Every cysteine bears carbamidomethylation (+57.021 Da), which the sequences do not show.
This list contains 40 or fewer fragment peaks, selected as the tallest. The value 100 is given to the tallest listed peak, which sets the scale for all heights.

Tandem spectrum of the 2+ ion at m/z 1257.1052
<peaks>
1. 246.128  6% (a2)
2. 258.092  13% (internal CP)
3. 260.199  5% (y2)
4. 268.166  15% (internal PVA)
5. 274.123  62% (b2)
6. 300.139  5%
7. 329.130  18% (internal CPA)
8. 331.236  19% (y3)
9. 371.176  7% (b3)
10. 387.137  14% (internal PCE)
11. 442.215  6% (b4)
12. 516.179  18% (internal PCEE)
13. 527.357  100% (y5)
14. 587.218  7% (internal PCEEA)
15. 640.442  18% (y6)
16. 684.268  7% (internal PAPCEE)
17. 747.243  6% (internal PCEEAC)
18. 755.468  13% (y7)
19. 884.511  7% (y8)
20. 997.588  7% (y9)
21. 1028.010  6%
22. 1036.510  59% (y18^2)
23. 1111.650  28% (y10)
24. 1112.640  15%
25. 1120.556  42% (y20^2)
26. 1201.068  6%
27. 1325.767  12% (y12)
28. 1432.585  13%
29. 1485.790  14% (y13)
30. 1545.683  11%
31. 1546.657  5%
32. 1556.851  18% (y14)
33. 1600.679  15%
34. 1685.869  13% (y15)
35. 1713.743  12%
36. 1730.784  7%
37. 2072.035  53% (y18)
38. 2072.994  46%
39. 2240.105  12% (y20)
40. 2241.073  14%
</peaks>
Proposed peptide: ICPAPCEEACTLNLEDIPVAIK
Estimated probability: 99%
Molecular formula: C107H177N27O36S3
Precursor mass error: -2.1 ppm
Backbone bonds with an ion: 15 of 21

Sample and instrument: Digestion enzyme: trypsin. What were the spectra measured on? Q Exactive.